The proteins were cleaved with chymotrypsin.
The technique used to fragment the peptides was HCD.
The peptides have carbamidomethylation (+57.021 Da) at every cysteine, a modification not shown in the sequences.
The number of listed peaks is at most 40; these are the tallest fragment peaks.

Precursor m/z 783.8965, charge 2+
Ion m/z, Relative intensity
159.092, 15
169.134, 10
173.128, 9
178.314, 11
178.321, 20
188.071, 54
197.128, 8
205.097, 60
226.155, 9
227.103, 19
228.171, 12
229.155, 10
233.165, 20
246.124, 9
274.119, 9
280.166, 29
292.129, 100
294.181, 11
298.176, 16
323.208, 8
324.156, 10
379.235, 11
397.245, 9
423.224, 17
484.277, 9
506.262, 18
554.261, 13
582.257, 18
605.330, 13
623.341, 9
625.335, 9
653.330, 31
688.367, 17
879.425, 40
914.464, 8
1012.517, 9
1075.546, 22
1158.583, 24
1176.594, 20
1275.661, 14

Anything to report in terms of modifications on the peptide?
The answer is no.

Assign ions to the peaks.
205.097,y1
292.129,y2
688.367,y6
914.464,y8
228.171,b2
506.262,b4
653.330,b5
879.425,b7
1075.546,b9
1176.594,b10
1275.661,b11
274.119,y2-H2O
1158.583,b10-H2O
625.335,a5
169.134,int(PV-CO)
197.128,int(PV)
227.103,int(PE)
280.166,int(PVT-H2O)
298.176,int(PVT)
324.156,int(PEP)
397.245,int(PVTV)
423.224,int(PEPV)
484.277,int(PVTVS)
554.261,int(KDYF)
623.341,int(PEPVTV)
159.092,immonium W

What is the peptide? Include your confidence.
1) VKDYFPEPVTVSW | 99%

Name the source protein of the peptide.
Immunoglobulin gamma-1 heavy chain (P0DOX5), residues 148 to 160 (not unique: other genes encoding it, 4).

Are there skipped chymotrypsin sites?
The enzyme failed to cut after Y4, giving a count of 1.